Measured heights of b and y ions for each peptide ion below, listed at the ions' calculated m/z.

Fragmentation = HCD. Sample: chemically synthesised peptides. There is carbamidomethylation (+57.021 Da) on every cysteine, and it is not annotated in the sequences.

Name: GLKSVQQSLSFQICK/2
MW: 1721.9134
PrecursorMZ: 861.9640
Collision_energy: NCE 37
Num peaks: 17
147.11 18 y1
171.11 12 b2
299.21 10 b3
307.14 100 y2
386.24 27 b4
420.23 27 y3
485.31 15 b5
548.29 17 y4
613.37 5 b6
695.35 18 y5
782.39 23 y6
895.47 14 y7
941.54 4 b9
982.50 21 y8
1110.56 10 y9
1238.62 10 y10
1424.72 9 y12

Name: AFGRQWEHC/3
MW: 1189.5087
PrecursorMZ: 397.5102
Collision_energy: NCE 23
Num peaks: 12
179.05 10 y1
219.11 4 b2
316.11 9 y2
432.24 1 b4
445.15 2 y3
458.20 1 y6²⁺
486.71 100 y7²⁺
560.24 58 y8²⁺
631.23 1 y4
746.37 1 b6
759.29 1 y5
875.42 1 b7

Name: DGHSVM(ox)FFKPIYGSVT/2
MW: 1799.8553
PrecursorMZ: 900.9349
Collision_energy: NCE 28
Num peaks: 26
110.07 66 immonium H
219.13 18 y2
310.11 100 b3
397.15 77 b4
496.22 46 b5
526.25 26 y5
581.77 7 b10²⁺
638.31 9 b11²⁺
643.25 56 b6
719.84 8 b12²⁺
736.39 63 y7
746.38 16 y13²⁺
748.36 7 b13²⁺
790.32 51 b7
791.87 26 b14²⁺
814.91 13 y14²⁺
841.41 18 b15²⁺
864.48 29 y8
937.39 68 b8
1011.55 10 y9
1065.48 28 b9
1158.62 23 y10
1275.62 20 b11
1305.65 21 y11
1404.72 13 y12
1491.76 15 y13

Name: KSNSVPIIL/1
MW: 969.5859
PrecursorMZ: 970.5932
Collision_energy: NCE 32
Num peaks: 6
245.19 28 y2
330.18 19 b3
417.21 18 b4
455.32 36 y4
516.28 100 b5
726.41 25 b7

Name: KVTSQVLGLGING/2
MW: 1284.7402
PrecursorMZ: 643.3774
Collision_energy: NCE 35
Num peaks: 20
190.08 100 y2
228.17 5 b2
303.17 9 y3
322.19 4 b6²⁺
329.22 8 b3
360.19 6 y4
378.73 3 b7²⁺
407.25 10 b8²⁺
463.79 3 b9²⁺
473.27 4 y5
492.30 5 b10²⁺
530.29 7 y6
544.31 9 b5
643.38 61 y7
756.46 21 b7
813.48 37 b8
870.50 5 y9
926.57 19 b9
983.59 57 b10
1096.67 11 b11

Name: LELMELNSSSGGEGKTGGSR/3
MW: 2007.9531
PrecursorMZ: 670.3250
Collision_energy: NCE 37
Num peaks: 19
175.12 36 y1
243.13 100 b2
356.22 21 b3
376.19 22 y4
477.24 24 y5
496.74 7 y11²⁺
540.26 12 y12²⁺
583.77 18 y13²⁺
640.79 15 y14²⁺
662.36 32 y7
697.34 19 y15²⁺
761.86 13 y16²⁺
791.40 10 y8
848.42 13 y9
905.44 24 y10
992.48 31 y11
1079.51 22 y12
1166.54 21 y13
1280.58 15 y14

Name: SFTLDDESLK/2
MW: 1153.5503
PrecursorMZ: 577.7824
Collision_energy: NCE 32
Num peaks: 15
147.11 10 y1
235.11 40 b2
260.20 6 y2
336.16 17 b3
347.23 14 y3
410.21 2 y7²⁺
449.24 1 b4
460.73 2 y8²⁺
476.27 12 y4
534.27 1 y9²⁺
591.30 16 y5
706.33 61 y6
819.41 45 y7
920.46 100 y8
1067.53 1 y9

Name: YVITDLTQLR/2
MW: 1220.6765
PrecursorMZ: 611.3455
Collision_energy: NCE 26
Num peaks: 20
175.12 3 y1
263.14 67 b2
288.20 3 y2
376.22 10 b3
416.26 4 y3
423.74 1 y7²⁺
477.27 5 b4
480.28 14 y8²⁺
517.31 13 y4
529.81 1 y9²⁺
592.30 4 b5
630.39 14 y5
705.38 2 b6
745.42 31 y6
806.43 1 b7
846.47 80 y7
934.49 1 b8
959.55 100 y8
1047.57 1 b9
1058.62 5 y9

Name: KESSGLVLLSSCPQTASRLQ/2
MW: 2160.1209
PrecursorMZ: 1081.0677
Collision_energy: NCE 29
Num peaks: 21
147.08 24 y1
258.14 13 b2
345.18 20 b3
503.29 19 y4
574.33 23 y5
602.31 41 b6
675.38 12 y6
701.38 63 b7
814.47 55 b8
900.49 72 y8
927.55 49 b9
951.49 14 b18²⁺
1008.03 44 b19²⁺
1014.58 12 b10
1017.02 13 y19²⁺
1060.52 32 y9
1147.55 41 y10
1234.58 100 y11
1347.67 62 y12
1460.75 44 y13
1559.82 14 y14

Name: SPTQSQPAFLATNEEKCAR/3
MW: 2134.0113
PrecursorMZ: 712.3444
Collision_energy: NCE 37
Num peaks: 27
175.12 30 y1
185.09 47 b2
246.16 9 y2
286.14 14 b3
406.19 32 y3
414.20 21 b4
453.71 7 y7²⁺
501.23 12 b5
504.23 15 y8²⁺
534.28 37 y4
539.75 8 y9²⁺
596.29 13 y10²⁺
629.29 38 b6
663.32 50 y5
669.83 16 y11²⁺
705.35 9 y12²⁺
753.87 46 y13²⁺
792.37 35 y6
797.38 24 b8
906.41 46 y7
944.45 17 b9
1007.46 85 y8
1078.49 100 y9
1191.58 46 y10
1338.65 26 y11
1409.68 12 y12
1506.74 41 y13